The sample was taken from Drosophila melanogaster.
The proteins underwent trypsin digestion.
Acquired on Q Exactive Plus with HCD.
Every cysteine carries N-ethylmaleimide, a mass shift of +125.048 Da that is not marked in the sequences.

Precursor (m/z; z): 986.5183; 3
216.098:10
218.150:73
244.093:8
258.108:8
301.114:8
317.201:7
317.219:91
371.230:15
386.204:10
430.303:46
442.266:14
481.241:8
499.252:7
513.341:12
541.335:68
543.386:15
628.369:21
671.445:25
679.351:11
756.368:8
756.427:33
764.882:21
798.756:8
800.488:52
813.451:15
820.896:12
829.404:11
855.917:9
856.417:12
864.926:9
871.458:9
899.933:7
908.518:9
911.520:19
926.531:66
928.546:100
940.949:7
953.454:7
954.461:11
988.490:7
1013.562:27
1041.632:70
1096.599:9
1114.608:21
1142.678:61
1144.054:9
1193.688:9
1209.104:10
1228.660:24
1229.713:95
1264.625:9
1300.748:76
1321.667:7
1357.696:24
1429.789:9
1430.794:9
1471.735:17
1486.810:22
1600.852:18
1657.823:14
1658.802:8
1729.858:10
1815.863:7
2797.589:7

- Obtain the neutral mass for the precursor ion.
  First m/z − 1.00728, then × 3: 2956.533 Da.

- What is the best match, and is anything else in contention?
  KLEAVSQGLSTNENGEASTLQEQLIVAK
Conf.: confident

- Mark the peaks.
  216.10: int(SQ)
218.15: y2+
244.09: int(NE)
258.11: int(QE)
301.11: int(ENG)
317.22: y3+
371.23: b3+
386.20: int(AVSQ)
430.30: y4+
442.27: b4+
499.25: int(LQEQ)
513.34: a5+
541.34: b5+
543.39: y5+
628.37: b6+
671.45: y6+
679.35: b13++
756.37: b15-NH3++
756.43: b7+
764.88: b15++
800.49: y7+
813.45: b8+
820.90: b16-NH3++
829.40: b16++
855.92: b17-H2O++
856.42: b17-NH3++
864.93: b17++
899.93: b18-NH3++
908.52: b9-H2O+
911.52: y8-NH3+
926.53: b9+
928.55: y8+
1013.56: b10+
1041.63: y9+
1096.60: b11-H2O+
1114.61: b11+
1142.68: y10+
1144.05: b22++
1209.10: y23++
1228.66: b12+
1229.71: y11+
1264.63: b24++
1300.75: y12+
1357.70: b13+
1429.79: y13+
1430.79: y13+ 13C
1471.74: b14+
1486.81: y14+
1600.85: y15+
1815.86: b18+

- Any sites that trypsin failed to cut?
  The sequence shows 1: after K1.

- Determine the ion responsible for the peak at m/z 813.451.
  The peak at m/z 813.451 comes from b8+, that is, the first 8 residues (KLEAVSQG), charge 1+.

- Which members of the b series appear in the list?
  b3, b4, b5, b6, b7, b8, b9, b10, b11, b12, b13, b14, b15, b16, b17, b18, b22 and b24.